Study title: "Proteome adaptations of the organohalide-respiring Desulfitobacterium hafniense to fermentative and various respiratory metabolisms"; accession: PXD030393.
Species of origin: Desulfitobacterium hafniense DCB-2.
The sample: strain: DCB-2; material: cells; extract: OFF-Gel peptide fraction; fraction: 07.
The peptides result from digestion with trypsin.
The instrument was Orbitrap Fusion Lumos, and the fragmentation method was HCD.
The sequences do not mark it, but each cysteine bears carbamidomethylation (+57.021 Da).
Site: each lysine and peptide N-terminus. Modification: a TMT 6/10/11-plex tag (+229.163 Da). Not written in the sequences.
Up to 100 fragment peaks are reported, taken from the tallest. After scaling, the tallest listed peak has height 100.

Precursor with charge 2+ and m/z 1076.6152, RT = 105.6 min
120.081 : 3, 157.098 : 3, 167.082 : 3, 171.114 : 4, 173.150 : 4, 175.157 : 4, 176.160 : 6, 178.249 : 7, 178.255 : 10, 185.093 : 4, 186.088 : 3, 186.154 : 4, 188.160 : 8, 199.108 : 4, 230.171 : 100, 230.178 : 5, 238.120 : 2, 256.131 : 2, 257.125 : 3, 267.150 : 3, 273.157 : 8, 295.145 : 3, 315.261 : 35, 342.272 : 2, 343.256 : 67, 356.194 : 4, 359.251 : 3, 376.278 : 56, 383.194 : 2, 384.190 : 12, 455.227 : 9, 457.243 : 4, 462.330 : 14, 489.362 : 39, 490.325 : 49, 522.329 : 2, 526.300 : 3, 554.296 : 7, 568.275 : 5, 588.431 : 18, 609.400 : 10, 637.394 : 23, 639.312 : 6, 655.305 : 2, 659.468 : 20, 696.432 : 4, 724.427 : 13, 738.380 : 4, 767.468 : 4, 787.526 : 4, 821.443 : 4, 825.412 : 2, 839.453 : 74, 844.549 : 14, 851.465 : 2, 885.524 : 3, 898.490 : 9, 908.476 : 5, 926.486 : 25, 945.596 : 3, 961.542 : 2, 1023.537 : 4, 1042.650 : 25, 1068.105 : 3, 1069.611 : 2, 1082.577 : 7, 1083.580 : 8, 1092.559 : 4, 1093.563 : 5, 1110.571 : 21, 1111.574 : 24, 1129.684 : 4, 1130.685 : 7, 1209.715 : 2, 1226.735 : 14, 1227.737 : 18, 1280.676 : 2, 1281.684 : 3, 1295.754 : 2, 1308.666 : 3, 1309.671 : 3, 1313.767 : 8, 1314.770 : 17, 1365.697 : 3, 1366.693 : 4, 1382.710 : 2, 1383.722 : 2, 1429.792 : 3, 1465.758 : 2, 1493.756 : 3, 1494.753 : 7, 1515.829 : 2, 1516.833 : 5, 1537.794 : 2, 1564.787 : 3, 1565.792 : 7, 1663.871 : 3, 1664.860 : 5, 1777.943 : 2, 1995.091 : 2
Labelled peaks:
ion	m/z
imm F	120.081
int(SP-28)	157.098
int(SP-18)	167.082
int(AV)	171.114
int(SP)	185.093
int(GQ)	186.088
int(PT)	199.108
intact tag	230.171
int(PTG-18)	238.120
int(PTG)	256.131
int(GQA)	257.125
int(FF-28)	267.150
int(FF)	295.145
a1	315.261
b1	343.256
int(GQAV)	356.194
y1-17	359.251
y1	376.278
int(PSPT)	383.194
int(PTGQ)	384.190
int(PTGQA)	455.227
a2	462.330
y2	489.362
b2	490.325
int(PTGQAV)	554.296
int(PSPTGQ)	568.275
y3	588.431
a3	609.400
b3	637.394
y4	659.468
a4	696.432
b4	724.427
y5	787.526
b5-18	821.443
b5	839.453
y6	844.549
a6	898.490
b6-18	908.476
b6	926.486
y7	945.596
b7	1023.537
y8	1042.650
prec-17^2+	1068.105
a8	1082.577
a8 isotope	1083.580
b8-18	1092.559
b8-18 isotope	1093.563
b8	1110.571
b8 isotope	1111.574
y9	1129.684
y10-17	1209.715
y10	1226.735
y10 isotope	1227.737
a10	1280.676
a10 isotope	1281.684
y11-18	1295.754
b10	1308.666
b10 isotope	1309.671
y11	1313.767
b11	1365.697
b11 isotope	1366.693
a12	1465.758
b12	1493.756
y13	1515.829
b13	1564.787
b14	1663.871
Best candidate: LFFSDSPSPTGQAVIK, secure, 99%
Molecular formula: C94[13C]8H160N20[15N]2O28
Calculated monoisotopic mass: 2151.1982 Da
Matched intensity: 84%
Bond coverage: 15 of 15
Taxon: Desulfitobacterium hafniense
Measured neutral mass: 2151.216 Da
Order not shown by the fragments: none